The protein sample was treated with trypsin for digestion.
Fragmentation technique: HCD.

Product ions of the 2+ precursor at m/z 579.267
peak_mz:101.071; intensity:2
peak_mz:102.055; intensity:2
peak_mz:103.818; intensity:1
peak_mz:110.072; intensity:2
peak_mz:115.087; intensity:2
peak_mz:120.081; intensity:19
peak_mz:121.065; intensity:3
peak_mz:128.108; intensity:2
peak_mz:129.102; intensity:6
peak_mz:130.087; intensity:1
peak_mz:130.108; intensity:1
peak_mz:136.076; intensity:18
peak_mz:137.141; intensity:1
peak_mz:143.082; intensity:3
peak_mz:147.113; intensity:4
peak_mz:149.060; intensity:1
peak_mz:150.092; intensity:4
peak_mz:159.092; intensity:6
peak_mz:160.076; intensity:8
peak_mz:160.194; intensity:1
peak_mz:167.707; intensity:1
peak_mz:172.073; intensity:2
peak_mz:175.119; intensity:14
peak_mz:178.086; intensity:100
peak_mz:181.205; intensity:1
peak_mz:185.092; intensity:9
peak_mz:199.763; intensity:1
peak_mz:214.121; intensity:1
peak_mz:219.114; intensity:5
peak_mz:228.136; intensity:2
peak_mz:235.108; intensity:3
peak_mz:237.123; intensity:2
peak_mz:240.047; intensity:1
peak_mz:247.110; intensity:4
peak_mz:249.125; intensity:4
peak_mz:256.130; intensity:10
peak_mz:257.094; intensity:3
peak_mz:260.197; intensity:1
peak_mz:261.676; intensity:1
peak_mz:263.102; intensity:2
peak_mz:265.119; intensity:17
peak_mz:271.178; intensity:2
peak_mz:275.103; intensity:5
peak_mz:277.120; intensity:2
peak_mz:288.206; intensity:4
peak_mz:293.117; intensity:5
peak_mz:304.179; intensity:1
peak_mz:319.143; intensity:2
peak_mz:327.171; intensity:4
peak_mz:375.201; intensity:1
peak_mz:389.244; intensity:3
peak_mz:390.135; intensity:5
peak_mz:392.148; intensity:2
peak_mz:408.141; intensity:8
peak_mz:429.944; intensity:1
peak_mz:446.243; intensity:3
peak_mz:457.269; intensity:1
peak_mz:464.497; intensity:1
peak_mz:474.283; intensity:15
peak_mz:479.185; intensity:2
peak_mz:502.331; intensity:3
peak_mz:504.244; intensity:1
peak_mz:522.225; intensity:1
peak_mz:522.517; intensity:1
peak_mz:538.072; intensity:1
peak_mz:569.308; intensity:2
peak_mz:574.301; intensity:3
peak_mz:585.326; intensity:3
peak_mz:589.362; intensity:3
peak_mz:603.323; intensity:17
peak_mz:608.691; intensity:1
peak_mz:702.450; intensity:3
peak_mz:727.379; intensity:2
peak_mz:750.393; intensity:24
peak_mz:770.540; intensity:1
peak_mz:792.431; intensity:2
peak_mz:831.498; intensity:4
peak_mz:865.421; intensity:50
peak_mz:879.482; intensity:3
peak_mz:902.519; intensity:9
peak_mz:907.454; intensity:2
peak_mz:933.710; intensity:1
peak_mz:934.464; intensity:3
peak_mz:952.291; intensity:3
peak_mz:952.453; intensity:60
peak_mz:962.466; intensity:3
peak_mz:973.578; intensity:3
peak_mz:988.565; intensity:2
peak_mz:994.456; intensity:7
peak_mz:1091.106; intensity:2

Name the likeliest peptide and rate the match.
(+42.01)-YSDFEWLR
Reliability: very strong, 99%
Runners-up: none found

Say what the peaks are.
{"102.055": "Imm-E", "120.081": "Imm-F", "136.076": "Imm-Y", "159.092": "Imm-W", "175.119": "y1+", "178.086": "a1+", "235.108": "internal-DF-CO", "249.125": "internal-FE-CO", "263.102": "internal-DF", "265.119": "a2+", "271.178": "y2-NH3+", "275.103": "b2-H2O+", "277.120": "internal-FE", "288.206": "y2+", "293.117": "b2+", "392.148": "internal-DFE", "408.141": "b3+", "474.283": "y3+", "603.323": "y4+", "750.393": "y5+", "865.421": "y6+", "952.453": "y7+"}

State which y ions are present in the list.
y1, y2, y3, y4, y5, y6 and y7.